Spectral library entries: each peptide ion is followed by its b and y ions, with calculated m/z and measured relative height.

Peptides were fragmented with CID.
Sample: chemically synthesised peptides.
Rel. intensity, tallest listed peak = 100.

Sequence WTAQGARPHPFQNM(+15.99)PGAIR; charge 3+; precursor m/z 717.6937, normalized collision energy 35
BEGIN PEAKS
[1146.572, 11] <y(10)>
[1102.554, 1] <b(10)>
[1049.520, 14] <y(9)>
[1005.501, 58] <b(9)>
[988.981, 10] <b(18)++>
[982.997, 23] <y(18)++>
[932.473, 98] <y(17)++>
[902.451, 14] <y(8)>
[896.920, 36] <b(16)++>
[868.442, 2] <b(8)>
[832.926, 54] <y(15)++>
[819.883, 14] <b(14)++>
[804.415, 8] <y(14)++>
[774.393, 15] <y(7)>
[771.390, 10] <b(7)>
[768.896, 9] <y(13)++>
[746.366, 6] <b(13)++>
[690.846, 100] <y(12)++>
[689.344, 11] <b(12)++>
[660.350, 11] <y(6)>
[642.319, 4] <y(11)++>
[625.315, 19] <b(11)++>
[615.289, 4] <b(6)>
[573.790, 91] <y(10)++>
[551.781, 4] <b(10)++>
[544.251, 2] <b(5)>
[525.263, 7] <y(9)++>
[513.314, 24] <y(5)>
[503.254, 16] <b(9)++>
[487.230, 8] <b(4)>
[451.729, 4] <y(8)++>
[416.262, 1] <y(4)>
[387.700, 4] <y(7)++>
[386.198, 10] <b(7)++>
[359.240, 2] <y(3)>
[288.203, 14] <y(2)>
END PEAKS

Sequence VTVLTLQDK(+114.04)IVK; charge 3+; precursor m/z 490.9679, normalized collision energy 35
BEGIN PEAKS
[844.489, 2] <y(6)>
[716.430, 4] <y(5)>
[686.414, 17] <y(11)++>
[635.890, 100] <y(10)++>
[627.408, 4] <b(6)>
[601.403, 2] <y(4)>
[586.356, 20] <y(9)++>
[529.814, 6] <y(8)++>
[479.290, 6] <y(7)++>
[422.748, 2] <y(6)++>
[413.276, 1] <b(4)>
[359.265, 2] <y(3)>
[246.181, 1] <y(2)>
[201.123, 8] <b(2)>
END PEAKS

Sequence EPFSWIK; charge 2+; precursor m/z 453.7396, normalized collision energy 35
BEGIN PEAKS
[777.429, 3] <y(6)>
[760.366, 4] <b(6)>
[680.377, 27] <y(5)>
[647.282, 3] <b(5)>
[533.308, 100] <y(4)>
[446.276, 61] <y(3)>
[389.218, 3] <y(6)++>
[340.692, 53] <y(5)++>
[260.197, 95] <y(2)>
[147.113, 22] <y(1)>
END PEAKS

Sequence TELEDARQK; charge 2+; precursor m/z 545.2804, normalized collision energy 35
BEGIN PEAKS
[943.448, 7] <b(8)>
[859.463, 37] <y(7)>
[815.389, 12] <b(7)>
[746.379, 35] <y(6)>
[617.337, 25] <y(5)>
[588.251, 9] <b(5)>
[502.310, 39] <y(4)>
[494.757, 4] <y(8)++>
[473.224, 7] <b(4)>
[431.272, 2] <y(3)>
[430.235, 100] <y(7)++>
[373.693, 15] <y(6)++>
[344.182, 9] <b(3)>
[275.171, 2] <y(2)>
[251.658, 3] <y(4)++>
[231.098, 32] <b(2)>
END PEAKS

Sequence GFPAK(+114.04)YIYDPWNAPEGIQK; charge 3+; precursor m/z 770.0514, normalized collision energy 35
BEGIN PEAKS
[1254.611, 9] <y(11)>
[1169.563, 18] <b(9)>
[1139.584, 12] <y(10)>
[1081.521, 9] <b(18)++>
[1054.536, 36] <b(8)>
[1052.529, 33] <y(17)++>
[1042.532, 15] <y(9)>
[1017.491, 12] <b(17)++>
[1004.002, 6] <y(16)++>
[968.484, 18] <y(15)++>
[960.949, 3] <b(16)++>
[891.472, 21] <b(7)>
[856.452, 36] <y(8)>
[847.415, 24] <y(14)++>
[819.391, 55] <b(13)++>
[783.872, 6] <b(12)++>
[778.388, 6] <b(6)>
[742.409, 52] <y(7)>
[726.851, 15] <b(11)++>
[709.341, 27] <y(12)++>
[671.372, 100] <y(6)>
[627.809, 64] <y(11)++>
[615.325, 15] <b(5)>
[585.285, 6] <b(9)++>
[574.320, 9] <y(5)>
[570.296, 61] <y(10)++>
[527.771, 6] <b(8)++>
[521.769, 6] <y(9)++>
[446.240, 3] <b(7)++>
[445.277, 6] <y(4)>
[428.730, 6] <y(8)++>
[336.190, 6] <y(6)++>
[275.171, 6] <y(2)>
END PEAKS